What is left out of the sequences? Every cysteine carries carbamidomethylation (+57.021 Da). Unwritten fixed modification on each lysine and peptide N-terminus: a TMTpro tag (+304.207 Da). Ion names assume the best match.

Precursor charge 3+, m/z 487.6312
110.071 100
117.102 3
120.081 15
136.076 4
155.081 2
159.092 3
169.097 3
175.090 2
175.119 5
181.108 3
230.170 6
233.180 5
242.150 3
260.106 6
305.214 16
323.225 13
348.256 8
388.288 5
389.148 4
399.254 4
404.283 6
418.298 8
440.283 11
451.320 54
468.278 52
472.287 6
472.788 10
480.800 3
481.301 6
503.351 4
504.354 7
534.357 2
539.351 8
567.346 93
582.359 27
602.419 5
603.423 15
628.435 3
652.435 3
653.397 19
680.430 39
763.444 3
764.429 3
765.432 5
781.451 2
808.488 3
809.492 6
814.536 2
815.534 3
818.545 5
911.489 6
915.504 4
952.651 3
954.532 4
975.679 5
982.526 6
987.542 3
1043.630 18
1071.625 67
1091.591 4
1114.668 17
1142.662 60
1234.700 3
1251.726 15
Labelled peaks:
- y1, 451.320
- y2, 582.359
- y3, 653.397
- y4, 781.451
- b1, 468.278
- b2, 567.346
- b3, 680.430
- b4, 808.488
- y4-H2O, 763.444
- y4-NH3, 764.429
- a1, 440.283
- a2, 539.351
- a3, 652.435
- imm. Y, 136.076
- cleaved tag, 305.214
Candidate: YVLQAMK
How sure: near certain
Next best: none found
Molecular formula: C55[13C]14H115N11[15N]4O16S
Calculated mass: 1459.8718 Da
Backbone bonds with an ion: 6 of 6
Neutral mass: 1459.872 Da

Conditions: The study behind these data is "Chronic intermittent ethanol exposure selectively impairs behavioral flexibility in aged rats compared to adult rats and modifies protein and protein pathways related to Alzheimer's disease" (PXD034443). Organism(s): Rattus norvegicus. Conditions of this sample: material: hippocampus; time: aged (70 weeks old at start); tmt mix: ethanol gavage and water gavage rats; fraction: 20. The protease used was trypsin. Data were collected on Q Exactive HF.